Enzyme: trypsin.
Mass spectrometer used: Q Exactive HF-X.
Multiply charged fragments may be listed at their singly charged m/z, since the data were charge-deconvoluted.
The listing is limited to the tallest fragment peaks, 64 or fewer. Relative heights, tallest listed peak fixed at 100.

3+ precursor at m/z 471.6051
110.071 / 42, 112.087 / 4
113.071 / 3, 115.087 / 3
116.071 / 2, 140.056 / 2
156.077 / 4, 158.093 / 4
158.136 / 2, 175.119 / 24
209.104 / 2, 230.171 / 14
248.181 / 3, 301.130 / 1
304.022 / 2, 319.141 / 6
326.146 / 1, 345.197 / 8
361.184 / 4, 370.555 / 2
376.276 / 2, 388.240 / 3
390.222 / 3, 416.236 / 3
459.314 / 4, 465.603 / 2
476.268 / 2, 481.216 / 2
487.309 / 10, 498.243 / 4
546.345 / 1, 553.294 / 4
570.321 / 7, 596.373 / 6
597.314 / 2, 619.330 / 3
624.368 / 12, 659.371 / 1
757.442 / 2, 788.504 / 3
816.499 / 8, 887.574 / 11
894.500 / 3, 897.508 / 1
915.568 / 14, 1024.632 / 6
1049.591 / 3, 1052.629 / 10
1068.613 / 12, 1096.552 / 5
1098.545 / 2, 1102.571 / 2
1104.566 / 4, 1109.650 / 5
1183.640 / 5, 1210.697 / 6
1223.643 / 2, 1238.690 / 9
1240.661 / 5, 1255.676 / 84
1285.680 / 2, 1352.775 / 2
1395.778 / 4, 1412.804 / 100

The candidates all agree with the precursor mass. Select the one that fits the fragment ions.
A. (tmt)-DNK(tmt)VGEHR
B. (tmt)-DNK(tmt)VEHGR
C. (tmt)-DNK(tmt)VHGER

Choose C, (tmt)-DNK(tmt)VHGER. Number of matched b and y ions: 8 for A, 8 for B and 11 for C.

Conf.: 0.99
Assignments: imm. H (110.071); imm. R-NH3 (112.087); y1-NH3 (158.093); y1 (175.119); tag ion (230.171); b1 (345.197); y3 (361.184); p-H2O 3+ (465.603); y4-NH3 (481.216); y4 (498.243); y5 (597.314); a3 (788.504); b3 (816.499); a4 (887.574); b4 (915.568); a5 (1024.632); b5 (1052.629); y7 (1068.613); b6 (1109.650); a7 (1210.697); b7 (1238.690); p (1412.804)